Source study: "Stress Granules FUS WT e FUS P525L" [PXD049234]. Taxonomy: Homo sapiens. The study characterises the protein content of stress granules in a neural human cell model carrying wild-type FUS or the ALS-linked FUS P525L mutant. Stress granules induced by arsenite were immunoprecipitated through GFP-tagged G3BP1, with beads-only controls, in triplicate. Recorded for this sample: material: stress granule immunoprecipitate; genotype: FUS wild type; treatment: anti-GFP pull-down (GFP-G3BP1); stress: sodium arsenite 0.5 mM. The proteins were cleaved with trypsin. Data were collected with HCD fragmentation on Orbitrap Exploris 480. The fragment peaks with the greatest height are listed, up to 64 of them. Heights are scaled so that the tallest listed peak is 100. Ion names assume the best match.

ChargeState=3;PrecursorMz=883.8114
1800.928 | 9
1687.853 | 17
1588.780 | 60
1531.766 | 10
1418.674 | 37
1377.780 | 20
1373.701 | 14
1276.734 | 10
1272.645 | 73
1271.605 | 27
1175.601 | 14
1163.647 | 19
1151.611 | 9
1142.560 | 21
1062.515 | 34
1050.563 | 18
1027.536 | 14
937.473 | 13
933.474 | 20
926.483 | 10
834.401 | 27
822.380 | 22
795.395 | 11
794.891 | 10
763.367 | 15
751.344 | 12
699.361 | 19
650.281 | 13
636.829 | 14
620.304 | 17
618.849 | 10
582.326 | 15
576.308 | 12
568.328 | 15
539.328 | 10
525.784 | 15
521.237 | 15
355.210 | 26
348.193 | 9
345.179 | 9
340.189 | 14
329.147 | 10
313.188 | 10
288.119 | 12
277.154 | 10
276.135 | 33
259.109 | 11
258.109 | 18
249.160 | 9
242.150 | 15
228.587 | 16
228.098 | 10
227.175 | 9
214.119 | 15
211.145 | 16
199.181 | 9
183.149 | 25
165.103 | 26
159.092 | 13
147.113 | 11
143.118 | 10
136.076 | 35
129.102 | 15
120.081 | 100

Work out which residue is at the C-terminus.
K (lysine).

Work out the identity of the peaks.
147.113 (y1 +K) | 521.237 (y4 +DMQ) | 650.281 (y5 +E) | 763.367 (y6 +I) | 834.401 (y7 +A) | 933.474 (y8 +V) | 1062.515 (y9 +E) | 1175.601 (y10 +I) | 1272.645 (y11 +P) | 636.829 (y11^2+) | 1373.701 (y12 +T) | 214.119 (b2 +VN) | 313.188 (b3 +V) | 937.473 (b8) | 1050.563 (b9 +I) | 525.784 (b9^2+) | 1163.647 (b10 +I) | 582.326 (b10^2+) | 1276.734 (b11 +L) | 1377.780 (b12 +T) | 129.102 (y1-H2O) | 340.189 (internal PIE)

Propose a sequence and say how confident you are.
VNVTHKEEIILTPIEVAIEDMQK 99%
Likely interfering peptide: FQSSAVM[Oxidation]ALQEASEAYLVGLFEDTNLC[Carbamidomethyl]AIHAK/4 at m/z 883.18, with 276.135 (b2) | 355.210 (y3) | 539.328 (y5) | 620.304 (b6) | 699.361 (y6) | 1027.536 (y9) | 1142.560 (y10) | 1271.605 (y11) | 1418.674 (y12) | 1531.766 (y13) | 1588.780 (y14) | 1687.853 (y15) | 1800.928 (y16)